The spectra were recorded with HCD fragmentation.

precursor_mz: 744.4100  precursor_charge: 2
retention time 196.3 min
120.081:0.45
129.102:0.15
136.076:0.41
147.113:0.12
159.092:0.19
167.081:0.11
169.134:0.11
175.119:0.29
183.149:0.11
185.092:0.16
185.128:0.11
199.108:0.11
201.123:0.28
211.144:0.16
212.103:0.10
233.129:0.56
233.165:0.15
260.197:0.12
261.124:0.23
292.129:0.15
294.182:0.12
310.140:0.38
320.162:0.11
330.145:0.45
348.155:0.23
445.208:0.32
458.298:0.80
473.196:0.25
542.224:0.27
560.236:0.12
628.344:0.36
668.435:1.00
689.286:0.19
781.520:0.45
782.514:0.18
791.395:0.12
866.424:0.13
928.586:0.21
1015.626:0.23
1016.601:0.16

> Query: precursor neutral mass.
Subtract 1.00728 from the m/z and multiply the result by 2: 1486.805 Da.

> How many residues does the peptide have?
The peptide has 13 residues.

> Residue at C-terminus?
Lysine, written K.

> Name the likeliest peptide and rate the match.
{"[Gln->pyro-Glu]-QTPYSFLPLPTIK": "99%"}

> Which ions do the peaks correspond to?
147.113 y1, 260.197 y2, 458.298 y4, 668.435 y6, 781.520 y7, 928.586 y8, 1015.626 y9, 310.140 b3, 560.236 b5, 129.102 y1-H2O, 292.129 b3-H2O, 542.224 b5-H2O, 185.092 a2, 183.149 internal-LP-CO, 199.108 internal-TP, 211.144 internal-LP, 233.129 internal-PY-CO, 261.124 internal-PY, 330.145 internal-PYS-H2O, 348.155 internal-PYS, 120.081 imm(F), 136.076 imm(Y)

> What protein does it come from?
Basement membrane-specific heparan sulfate proteoglycan core protein (HSPG2, P98160), residues 3668 to 3680.

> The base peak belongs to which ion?
That's y6 at m/z 668.435, in other words the last 6 residues (PLPTIK), charge 1+.

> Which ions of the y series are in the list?
y1, y2, y4, y6, y7, y8 and y9.

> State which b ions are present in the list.
b3 and b5.